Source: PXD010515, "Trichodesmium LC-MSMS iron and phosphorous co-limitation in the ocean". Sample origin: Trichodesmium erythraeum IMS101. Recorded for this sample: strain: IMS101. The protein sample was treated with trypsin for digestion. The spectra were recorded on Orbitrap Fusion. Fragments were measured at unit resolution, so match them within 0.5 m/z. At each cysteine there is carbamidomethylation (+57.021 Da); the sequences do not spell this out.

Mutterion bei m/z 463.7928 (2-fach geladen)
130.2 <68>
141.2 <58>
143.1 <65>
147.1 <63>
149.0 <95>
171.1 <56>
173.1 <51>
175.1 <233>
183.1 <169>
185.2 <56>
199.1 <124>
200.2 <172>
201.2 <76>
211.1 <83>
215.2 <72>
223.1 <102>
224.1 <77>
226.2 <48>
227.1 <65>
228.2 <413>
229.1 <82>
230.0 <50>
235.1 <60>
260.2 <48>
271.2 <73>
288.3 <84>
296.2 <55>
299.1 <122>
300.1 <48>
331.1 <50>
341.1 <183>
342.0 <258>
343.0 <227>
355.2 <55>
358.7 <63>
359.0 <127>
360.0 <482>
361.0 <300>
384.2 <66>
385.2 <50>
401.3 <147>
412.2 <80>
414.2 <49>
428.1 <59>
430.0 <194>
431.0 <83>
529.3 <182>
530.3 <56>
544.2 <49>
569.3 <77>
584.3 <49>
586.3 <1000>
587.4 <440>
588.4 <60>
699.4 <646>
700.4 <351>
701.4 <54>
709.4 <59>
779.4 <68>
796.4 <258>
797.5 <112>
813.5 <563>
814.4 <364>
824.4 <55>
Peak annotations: 175.1 -> y1 +R, 288.3 -> y2 +I, 401.3 -> y3 +I, 529.3 -> y4 +Q, 586.3 -> y5 +G, 699.4 -> y6 +I, 813.5 -> y7 +N, 228.2 -> b2 +IN, 341.1 -> b3 +I, 271.2 -> y2-NH3, 384.2 -> y3-NH3, 569.3 -> y5-NH3, 796.4 -> y7-NH3, 211.1 -> b2-NH3, 200.2 -> a2, 530.3 -> y4 isotope, 587.4 -> y5 isotope, 700.4 -> y6 isotope, 797.5 -> y7-NH3 isotope, 814.4 -> y7 isotope
Peptide call: INIGQIIR (99%)
Formula: C41H75N13O11; Calculated monoisotopic mass: 925.5709 Da; Error: +0.2 ppm; Share of listed intensity explained: 57%; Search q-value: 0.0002; Observed mass: 925.571 Da